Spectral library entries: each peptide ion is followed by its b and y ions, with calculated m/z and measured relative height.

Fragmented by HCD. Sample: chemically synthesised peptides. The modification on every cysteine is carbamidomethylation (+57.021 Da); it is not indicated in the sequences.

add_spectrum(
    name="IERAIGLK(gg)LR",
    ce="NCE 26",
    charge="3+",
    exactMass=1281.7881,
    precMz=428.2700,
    mass=np.array([175.119, 235.640, 243.134, 265.674, 288.203, 292.182, 320.692, 322.216, 350.727, 377.235, 399.235, 470.272, 498.303, 520.838, 530.341, 583.356, 585.359, 640.378, 643.425, 700.446, 753.462]),
    h=np.array([7, 3, 2, 7, 28, 2, 2, 11, 6, 1, 2, 12, 5, 20, 47, 14, 100, 38, 12, 31, 12]),
    ann=["y1", "b4++", "b2", "y3++", "y2", "b5++", "b6++", "y4++", "y5++", "b7++", "b3", "b4", "b8++", "y8++", "y3", "b5", "y9++", "b6", "y4", "y5", "b7"]
)

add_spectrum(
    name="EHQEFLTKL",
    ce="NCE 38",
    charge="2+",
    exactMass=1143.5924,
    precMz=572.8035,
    mass=np.array([132.102, 260.197, 267.109, 361.245, 395.167, 474.329, 507.256, 508.282, 524.210, 621.397, 671.278, 750.440, 784.362, 878.498, 885.410]),
    h=np.array([6, 55, 100, 22, 52, 6, 3, 4, 42, 5, 39, 4, 16, 6, 3]),
    ann=["y1", "y2", "b2", "y3", "b3", "y4", "b8++", "y8++", "b4", "y5", "b5", "y6", "b6", "y7", "b7"]
)

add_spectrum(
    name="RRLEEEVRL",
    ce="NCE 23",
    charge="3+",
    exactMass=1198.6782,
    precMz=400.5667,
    mass=np.array([132.102, 157.108, 213.650, 278.172, 288.203, 342.693, 387.271, 407.214, 456.749, 516.314, 645.357, 887.483]),
    h=np.array([11, 7, 3, 28, 6, 21, 57, 100, 24, 31, 27, 6]),
    ann=["y1", "b2++", "b3++", "b4++", "y2", "b5++", "y3", "b6++", "b7++", "y4", "y5", "y7"]
)

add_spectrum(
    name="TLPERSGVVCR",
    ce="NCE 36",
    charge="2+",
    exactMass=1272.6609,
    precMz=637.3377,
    mass=np.array([175.119, 215.139, 417.224, 530.272, 586.814, 590.308, 677.340]),
    h=np.array([100, 38, 88, 100, 25, 25, 75]),
    ann=["y1", "b2", "y7++", "y9++", "y10++", "y5", "y6"]
)

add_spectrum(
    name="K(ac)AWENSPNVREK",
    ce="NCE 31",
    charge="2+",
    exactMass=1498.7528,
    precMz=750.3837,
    mass=np.array([147.113, 242.150, 428.229, 432.257, 612.810, 629.812, 665.331, 742.421, 829.453, 943.496, 1072.538, 1258.617, 1329.655]),
    h=np.array([7, 100, 17, 5, 4, 19, 6, 28, 14, 36, 41, 48, 6]),
    ann=["y1", "b2", "b3", "y3", "b10++", "y10++", "y11++", "y6", "y7", "y8", "y9", "y10", "y11"]
)

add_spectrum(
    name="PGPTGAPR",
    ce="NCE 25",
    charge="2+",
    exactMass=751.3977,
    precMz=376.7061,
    mass=np.array([155.081, 175.119, 251.143, 252.134, 272.172, 299.669, 328.180, 343.209, 353.182, 400.230, 481.241, 501.278, 598.331, 655.352]),
    h=np.array([22, 4, 1, 2, 3, 100, 7, 3, 3, 26, 2, 24, 41, 86]),
    ann=["b2", "y1", "y5++", "b3", "y2", "y6++", "y7++", "y3", "b4", "y4", "b6", "y5", "y6", "y7"]
)

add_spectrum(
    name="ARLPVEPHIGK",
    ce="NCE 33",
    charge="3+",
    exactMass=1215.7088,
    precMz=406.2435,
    mass=np.array([147.113, 171.118, 204.134, 219.645, 227.642, 228.146, 276.169, 317.218, 333.700, 341.230, 438.282, 450.756, 454.277, 537.351, 551.330, 666.393, 680.373, 763.446, 779.441, 900.505]),
    h=np.array([6, 2, 14, 6, 6, 21, 18, 25, 1, 100, 4, 5, 25, 48, 29, 35, 3, 5, 1, 1]),
    ann=["y1", "b3++", "y2", "b4++", "y4++", "b2", "y5++", "y3", "b6++", "b3", "b4", "b8++", "y4", "b5", "y5", "b6", "y6", "b7", "y7", "b8"]
)

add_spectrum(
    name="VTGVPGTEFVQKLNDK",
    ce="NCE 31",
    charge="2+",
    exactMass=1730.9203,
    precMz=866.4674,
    mass=np.array([147.113, 201.123, 258.145, 262.140, 357.213, 376.183, 489.267, 611.327, 617.362, 639.838, 688.364, 737.899, 745.420, 766.409, 816.933, 844.489, 888.446, 991.557, 1115.573, 1120.600, 1221.647, 1278.669, 1375.722, 1531.812]),
    h=np.array([3, 19, 27, 4, 12, 6, 7, 3, 9, 4, 100, 3, 10, 2, 2, 8, 3, 9, 2, 5, 2, 7, 80, 2]),
    ann=["y1", "b2", "b3", "y2", "b4", "y3", "y4", "y10++", "y5", "y11++", "y12++", "y13++", "y6", "y14++", "y15++", "y7", "b9", "y8", "b11", "y9", "y10", "y11", "y12", "y14"]
)